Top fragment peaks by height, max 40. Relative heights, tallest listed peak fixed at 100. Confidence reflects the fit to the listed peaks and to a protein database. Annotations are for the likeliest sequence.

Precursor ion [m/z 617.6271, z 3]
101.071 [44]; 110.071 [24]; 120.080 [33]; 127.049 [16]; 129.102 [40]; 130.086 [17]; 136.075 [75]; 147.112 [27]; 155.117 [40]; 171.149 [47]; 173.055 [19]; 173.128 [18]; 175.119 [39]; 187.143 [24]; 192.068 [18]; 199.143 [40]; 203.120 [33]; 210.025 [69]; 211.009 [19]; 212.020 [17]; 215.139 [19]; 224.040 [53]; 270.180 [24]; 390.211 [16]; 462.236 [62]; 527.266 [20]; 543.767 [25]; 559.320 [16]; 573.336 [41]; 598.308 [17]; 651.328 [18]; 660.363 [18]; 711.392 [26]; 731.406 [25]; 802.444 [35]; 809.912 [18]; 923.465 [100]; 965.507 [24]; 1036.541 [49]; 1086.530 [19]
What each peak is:
y1	175.119
y3	390.211
y4	527.266
y5	598.308
y6	711.392
y8	923.465
y8^2	462.236
y9	1086.530
y9^2	543.767
b2	173.055
immonium Q	101.071
immonium H	110.071
immonium Y	136.075
Best hit: GDQSYTLYPDLAHSQR - firm, 99%
Modifications: none; Elemental formula: C80H119N23O28; Error: -0.0 ppm; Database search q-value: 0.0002; Neutral mass: 1849.859 Da
Probable second peptide in the scan: VVAYAATLAEAR/2 at m/z 617.84, with b2 199.143, b3 270.180, y5 559.320, y6 660.363, y7 731.406, y8 802.444, y9 965.507, y10 1036.541

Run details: Peptides were generated by digestion with trypsin. MS used: Q Exactive HF.